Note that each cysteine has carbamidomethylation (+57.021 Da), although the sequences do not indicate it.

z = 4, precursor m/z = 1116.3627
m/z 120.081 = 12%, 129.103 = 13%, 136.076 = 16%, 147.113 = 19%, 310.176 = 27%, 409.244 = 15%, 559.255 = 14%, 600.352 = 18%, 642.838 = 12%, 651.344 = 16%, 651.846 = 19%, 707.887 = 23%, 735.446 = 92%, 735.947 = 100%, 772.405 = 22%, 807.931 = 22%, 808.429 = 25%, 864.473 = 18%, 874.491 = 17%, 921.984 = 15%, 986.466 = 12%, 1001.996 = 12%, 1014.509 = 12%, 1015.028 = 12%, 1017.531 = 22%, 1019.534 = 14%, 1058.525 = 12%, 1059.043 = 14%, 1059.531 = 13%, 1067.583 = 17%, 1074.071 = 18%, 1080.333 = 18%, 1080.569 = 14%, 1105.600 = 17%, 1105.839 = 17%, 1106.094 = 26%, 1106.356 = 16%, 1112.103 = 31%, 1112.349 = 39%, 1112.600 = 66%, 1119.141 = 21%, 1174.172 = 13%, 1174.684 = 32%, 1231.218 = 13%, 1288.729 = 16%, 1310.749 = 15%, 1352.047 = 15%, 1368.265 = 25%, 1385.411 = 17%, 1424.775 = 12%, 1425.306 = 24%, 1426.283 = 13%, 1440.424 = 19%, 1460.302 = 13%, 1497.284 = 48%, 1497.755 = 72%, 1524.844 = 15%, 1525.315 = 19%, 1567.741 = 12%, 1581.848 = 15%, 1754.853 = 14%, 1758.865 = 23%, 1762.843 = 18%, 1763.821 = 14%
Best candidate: VTRKDGNASGTTLLEALDCILPPTRPTDKPLRLPLQDVYK (90%)
Modifications: only the fixed ones
Monoisotopic mass: 4461.4054 Da
Precursor error: +3.7 ppm
Neutral mass: 4461.422 Da
Residues the ladder does not order: V1-D5, G6-L13, L21-P23, T24-D28, K29-D37
Interpreted peaks:
129.103 y1-H2O
136.076 imm Y
147.113 y1
310.176 y2
409.244 y3
600.352 b5
642.838 b13-NH3²⁺
651.344 b13²⁺
651.846 b13²⁺ isotope
707.887 b14²⁺
735.446 y12²⁺
735.947 y12²⁺ isotope
772.405 b15²⁺
807.931 b16²⁺
808.429 b23³⁺
864.473 b17²⁺
921.984 b18²⁺
1001.996 b19²⁺
1058.525 b20²⁺
1106.094 b21-H2O²⁺
1112.103 p-NH3⁴⁺
1112.349 p-NH3⁴⁺ isotope
1112.600 p-NH3⁴⁺ 2nd isotope
1174.172 y20²⁺
1174.684 y20²⁺ isotope
1310.749 y22²⁺
1352.047 b37³⁺
1368.265 y23²⁺
1424.775 y24²⁺
1460.302 y25²⁺
1497.284 b28²⁺
1524.844 y26²⁺

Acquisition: The sample under study is from Homo sapiens. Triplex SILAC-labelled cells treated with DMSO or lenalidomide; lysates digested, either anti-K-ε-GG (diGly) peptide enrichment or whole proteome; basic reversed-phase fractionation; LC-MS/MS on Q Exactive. Recorded for this sample: extract: whole proteome; method: triplex SILAC (light/medium/heavy), basic reversed-phase fractionation, Q Exactive; silac mix: light DMSO, medium lenalidomide 1 uM, heavy lenalidomide 10 uM; fraction: 11. enzyme=trypsin. MS2 fragmentation method: HCD.